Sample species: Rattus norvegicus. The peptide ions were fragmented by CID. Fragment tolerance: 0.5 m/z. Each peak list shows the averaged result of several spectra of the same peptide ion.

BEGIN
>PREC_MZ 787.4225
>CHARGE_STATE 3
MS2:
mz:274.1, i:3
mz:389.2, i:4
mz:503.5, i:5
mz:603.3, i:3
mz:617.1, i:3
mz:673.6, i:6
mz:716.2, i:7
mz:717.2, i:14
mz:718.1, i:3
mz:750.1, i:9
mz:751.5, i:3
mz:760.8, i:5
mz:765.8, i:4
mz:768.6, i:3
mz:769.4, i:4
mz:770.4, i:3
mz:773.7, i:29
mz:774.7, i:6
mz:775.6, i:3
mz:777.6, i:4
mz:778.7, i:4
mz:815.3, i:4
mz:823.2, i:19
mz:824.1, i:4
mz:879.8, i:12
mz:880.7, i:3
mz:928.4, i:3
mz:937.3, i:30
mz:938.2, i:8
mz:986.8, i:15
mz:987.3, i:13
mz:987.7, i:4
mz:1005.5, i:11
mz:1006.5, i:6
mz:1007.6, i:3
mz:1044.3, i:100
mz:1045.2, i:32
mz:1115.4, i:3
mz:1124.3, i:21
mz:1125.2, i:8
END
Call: IC(cam)DVDLVISLNIPFETLKDR
Reliability: 99%
Molecular formula: C105H174N26O33S
Calculated mass: 2359.2457 Da
Intensity explained: 74%
Order not shown by the fragments: N11-I12, P13-R20
Peak assignments: 1005.5 (y8); 617.1 (y10(2+)); 673.6 (y11(2+)); 717.2 (y12(2+)); 773.7 (y13(2+)); 823.2 (y14(2+)); 879.8 (y15(2+)); 937.3 (y16(2+)); 986.8 (y17(2+)); 1044.3 (y18(2+)); 1124.3 (y19(2+)); 750.1 (y19(3+)); 274.1 (b2); 389.2 (b3); 603.3 (b5); 716.2 (b6); 815.3 (b7); 928.4 (b8); 987.3 (a9 or y8-H2O); 1006.5 (y8 iso1)